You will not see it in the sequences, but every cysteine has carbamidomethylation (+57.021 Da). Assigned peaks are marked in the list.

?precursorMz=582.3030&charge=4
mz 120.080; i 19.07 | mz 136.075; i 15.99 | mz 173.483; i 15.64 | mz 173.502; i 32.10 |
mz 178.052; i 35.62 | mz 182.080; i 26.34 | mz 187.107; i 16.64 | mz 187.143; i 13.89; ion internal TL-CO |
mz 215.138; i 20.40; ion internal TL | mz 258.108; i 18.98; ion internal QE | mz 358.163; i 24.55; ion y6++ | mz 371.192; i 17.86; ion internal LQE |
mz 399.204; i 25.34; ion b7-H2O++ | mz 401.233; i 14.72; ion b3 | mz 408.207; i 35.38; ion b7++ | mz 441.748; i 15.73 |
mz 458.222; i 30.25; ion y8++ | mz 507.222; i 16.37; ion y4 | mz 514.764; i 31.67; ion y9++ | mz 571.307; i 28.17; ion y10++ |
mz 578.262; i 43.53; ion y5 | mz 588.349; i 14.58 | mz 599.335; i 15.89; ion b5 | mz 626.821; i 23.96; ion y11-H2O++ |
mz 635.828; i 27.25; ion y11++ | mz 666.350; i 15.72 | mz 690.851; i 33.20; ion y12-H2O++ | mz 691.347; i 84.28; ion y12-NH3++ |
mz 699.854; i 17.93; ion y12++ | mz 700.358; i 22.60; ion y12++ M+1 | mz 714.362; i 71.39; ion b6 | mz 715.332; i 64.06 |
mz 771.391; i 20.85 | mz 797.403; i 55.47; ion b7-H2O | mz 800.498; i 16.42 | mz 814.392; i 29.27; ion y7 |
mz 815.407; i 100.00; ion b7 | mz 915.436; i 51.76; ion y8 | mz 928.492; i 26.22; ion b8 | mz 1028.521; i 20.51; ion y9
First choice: MRLPTDTLQELLTVHAACEK (confidence 99%)
Mods: only the fixed ones
Error: +0.3 ppm
Matched intensity: 74%
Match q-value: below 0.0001
Protein's organism: Mus musculus
Precursor neutral mass: 2325.183 Da

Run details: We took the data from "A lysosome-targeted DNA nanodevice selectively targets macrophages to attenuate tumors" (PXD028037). The biological source of the sample is Mus musculus. Protein cleavage by trypsin. Fragmentation was carried out by HCD, with Orbitrap Fusion Lumos as the instrument.